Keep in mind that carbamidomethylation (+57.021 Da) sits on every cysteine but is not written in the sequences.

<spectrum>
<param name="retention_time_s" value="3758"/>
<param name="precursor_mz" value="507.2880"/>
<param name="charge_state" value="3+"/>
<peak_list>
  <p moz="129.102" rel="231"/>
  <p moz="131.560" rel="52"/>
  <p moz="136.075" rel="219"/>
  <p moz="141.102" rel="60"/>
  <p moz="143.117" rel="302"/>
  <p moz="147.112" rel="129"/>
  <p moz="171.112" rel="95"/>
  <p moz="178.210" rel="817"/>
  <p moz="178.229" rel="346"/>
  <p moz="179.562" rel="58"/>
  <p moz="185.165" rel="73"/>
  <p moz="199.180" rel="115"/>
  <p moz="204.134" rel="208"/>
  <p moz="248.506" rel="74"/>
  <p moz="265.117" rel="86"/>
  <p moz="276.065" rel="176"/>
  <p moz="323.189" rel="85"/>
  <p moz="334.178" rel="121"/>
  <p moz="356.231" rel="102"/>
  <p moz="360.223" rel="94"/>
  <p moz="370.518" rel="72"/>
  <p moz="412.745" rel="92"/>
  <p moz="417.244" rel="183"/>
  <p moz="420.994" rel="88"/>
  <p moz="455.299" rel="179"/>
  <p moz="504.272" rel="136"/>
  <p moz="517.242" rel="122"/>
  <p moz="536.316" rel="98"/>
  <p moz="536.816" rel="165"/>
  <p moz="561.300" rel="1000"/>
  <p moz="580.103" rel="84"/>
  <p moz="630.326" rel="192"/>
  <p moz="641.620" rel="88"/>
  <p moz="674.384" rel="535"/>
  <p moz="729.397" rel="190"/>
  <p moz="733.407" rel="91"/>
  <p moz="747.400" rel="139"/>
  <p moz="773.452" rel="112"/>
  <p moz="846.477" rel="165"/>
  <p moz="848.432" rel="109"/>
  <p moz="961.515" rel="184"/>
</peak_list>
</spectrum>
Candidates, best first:
1. EYK(+114.04)LVVLGSGGVGK, secure, 99%
Mods: a diglycine remnant of ubiquitin on K3
Chemical formula: C68H114N18O21
Stretches of unproven order: E1-V5, G11-V12
Fragment annotation: y1-H2O at 129.102, immonium Y at 136.075, internal-LG-CO at 143.117, y1 at 147.112, internal-LG at 171.112, y2 at 204.134, a2 at 265.117, internal-K(+114.04)L at 356.231, y4 at 360.223, y5 at 417.244, internal-K(+114.04)LV at 455.299, y6 at 504.272, b3-H2O at 517.242, y7 at 561.300, b4-H2O at 630.326, y8 at 674.384, b5-H2O at 729.397, b5 at 747.400, y9 at 773.452, b6 at 846.477

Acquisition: The sample comes from Homo sapiens. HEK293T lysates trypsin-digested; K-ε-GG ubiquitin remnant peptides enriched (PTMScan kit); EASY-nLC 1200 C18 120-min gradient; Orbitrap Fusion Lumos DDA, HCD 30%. Protease for the digest: trypsin. The mass spectrometer used was Orbitrap Fusion Lumos, with HCD as the fragmentation method.